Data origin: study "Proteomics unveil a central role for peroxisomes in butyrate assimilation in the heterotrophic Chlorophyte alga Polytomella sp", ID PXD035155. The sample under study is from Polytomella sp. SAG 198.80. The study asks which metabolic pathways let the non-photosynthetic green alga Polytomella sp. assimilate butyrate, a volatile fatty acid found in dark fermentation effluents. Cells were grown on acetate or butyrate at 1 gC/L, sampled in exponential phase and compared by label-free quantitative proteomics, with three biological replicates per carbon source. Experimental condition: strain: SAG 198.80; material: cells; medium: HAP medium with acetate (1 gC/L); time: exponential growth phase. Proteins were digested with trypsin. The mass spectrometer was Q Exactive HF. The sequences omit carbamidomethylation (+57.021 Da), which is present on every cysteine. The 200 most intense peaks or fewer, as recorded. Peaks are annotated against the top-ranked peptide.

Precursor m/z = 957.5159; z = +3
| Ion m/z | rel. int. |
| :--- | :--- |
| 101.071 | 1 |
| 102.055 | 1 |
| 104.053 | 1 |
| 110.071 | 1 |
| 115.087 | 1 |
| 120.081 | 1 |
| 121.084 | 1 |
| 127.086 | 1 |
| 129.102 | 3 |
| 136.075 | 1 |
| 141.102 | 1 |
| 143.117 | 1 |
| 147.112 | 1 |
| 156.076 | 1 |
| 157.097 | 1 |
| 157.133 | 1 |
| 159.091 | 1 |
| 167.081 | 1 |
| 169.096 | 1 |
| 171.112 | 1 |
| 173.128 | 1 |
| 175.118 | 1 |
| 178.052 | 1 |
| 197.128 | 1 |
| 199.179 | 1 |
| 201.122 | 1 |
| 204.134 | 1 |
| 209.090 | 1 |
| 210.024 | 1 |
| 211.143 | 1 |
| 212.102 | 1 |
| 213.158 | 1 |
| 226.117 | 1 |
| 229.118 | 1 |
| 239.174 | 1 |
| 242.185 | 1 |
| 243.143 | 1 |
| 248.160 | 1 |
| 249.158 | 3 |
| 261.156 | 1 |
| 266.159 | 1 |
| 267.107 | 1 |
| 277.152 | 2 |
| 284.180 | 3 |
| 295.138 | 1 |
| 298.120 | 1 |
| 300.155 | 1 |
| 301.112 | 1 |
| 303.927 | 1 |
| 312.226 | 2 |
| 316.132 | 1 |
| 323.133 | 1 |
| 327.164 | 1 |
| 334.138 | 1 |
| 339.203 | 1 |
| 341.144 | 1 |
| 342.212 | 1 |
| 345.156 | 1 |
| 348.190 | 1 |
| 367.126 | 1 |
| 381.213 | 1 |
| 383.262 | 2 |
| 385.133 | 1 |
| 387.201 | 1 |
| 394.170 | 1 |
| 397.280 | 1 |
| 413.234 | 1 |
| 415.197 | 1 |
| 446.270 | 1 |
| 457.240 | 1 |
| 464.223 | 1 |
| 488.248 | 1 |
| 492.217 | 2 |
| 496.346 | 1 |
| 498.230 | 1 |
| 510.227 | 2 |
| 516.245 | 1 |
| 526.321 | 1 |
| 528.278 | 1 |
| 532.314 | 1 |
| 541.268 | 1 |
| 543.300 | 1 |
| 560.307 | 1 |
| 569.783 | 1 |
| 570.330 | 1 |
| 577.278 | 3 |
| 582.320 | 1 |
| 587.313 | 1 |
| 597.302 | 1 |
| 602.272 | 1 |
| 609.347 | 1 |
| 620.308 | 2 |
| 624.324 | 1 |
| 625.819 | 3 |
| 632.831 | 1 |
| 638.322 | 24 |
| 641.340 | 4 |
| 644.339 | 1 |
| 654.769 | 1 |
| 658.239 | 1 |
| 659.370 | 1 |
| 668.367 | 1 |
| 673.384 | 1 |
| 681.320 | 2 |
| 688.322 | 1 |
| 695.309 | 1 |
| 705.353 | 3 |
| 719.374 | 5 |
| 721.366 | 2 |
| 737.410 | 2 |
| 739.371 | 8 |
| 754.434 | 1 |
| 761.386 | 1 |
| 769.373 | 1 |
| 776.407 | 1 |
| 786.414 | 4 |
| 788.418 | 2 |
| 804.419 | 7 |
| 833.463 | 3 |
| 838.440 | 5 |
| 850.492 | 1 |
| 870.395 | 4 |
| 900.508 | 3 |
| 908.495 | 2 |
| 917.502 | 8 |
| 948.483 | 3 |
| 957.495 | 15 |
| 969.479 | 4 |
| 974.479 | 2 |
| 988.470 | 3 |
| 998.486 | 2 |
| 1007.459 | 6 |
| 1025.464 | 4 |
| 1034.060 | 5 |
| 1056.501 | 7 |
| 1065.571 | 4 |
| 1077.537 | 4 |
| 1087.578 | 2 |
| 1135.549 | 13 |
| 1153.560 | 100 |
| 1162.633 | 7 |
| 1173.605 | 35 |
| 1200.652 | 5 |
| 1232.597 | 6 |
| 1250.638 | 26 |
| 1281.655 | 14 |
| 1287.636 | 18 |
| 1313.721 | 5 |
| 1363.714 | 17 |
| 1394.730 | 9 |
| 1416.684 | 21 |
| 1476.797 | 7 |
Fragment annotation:
  147.112 y1 +K
  541.268 y5
  638.322 y6 +P
  739.371 y7 +T
  838.440 y8 +V
  969.479 y9 +M
  1056.501 y10 +S
  1153.560 y11 +P
  577.278 y11(2+)
  1281.655 y12 +K
  641.340 y12(2+)
  1394.730 y13 +L
  1034.060 y19(2+)
  277.152 b2 +YL
  348.190 b3 +A
  705.353 b6 +DNK
  804.419 b7 +V
  917.502 b8 +I
  597.302 b10(2+) +FE
  1250.638 b11 +G
  625.819 b11(2+)
  1363.714 b12 +I
  1476.797 b13 +L
  129.102 y1-H2O
  266.159 y2-H2O
  620.308 y6-H2O
  721.366 y7-H2O
  1135.549 y11-H2O
  688.322 b6-NH3
  786.414 b7-H2O
  850.492 b15-H2O(2+)
  249.158 a2
  143.117 GI-CO internal
  171.112 GI internal
  173.128 VT-CO internal
  201.122 VT internal
  213.158 VI internal
  226.117 PGA internal
  242.185 LK internal
  243.143 NK internal
  261.156 IF internal
  267.107 EH internal
  298.120 PSM-H2O internal
  300.155 LAD internal
  301.112 ADN internal
  316.132 PSM internal
  327.164 TPGA internal
  334.138 FEG internal
  342.212 NKV internal
  397.280 GILL internal
  413.234 EGIL internal
  415.197 PSMV internal
  457.240 DNKV internal
  492.217 PGAEH internal
  516.245 PSMVT internal
  102.055 imm(E)
  104.053 imm(M)
  110.071 imm(H)
  120.081 imm(F)
  136.075 imm(Y)
  121.084 imm(F) isotope
Potential peptides:
1. YLADNKVIFEGILLKPSMVTPGAEHK | 0.99
Modifications: none; Molecular formula: C132H212N32O37S; Theoretical neutral mass: 2869.5412 Da; Precursor mass error: -5.3 ppm; Cleavages seen: 18 of 25; From protein: Fructose-bisphosphate aldolase (A6XGS0)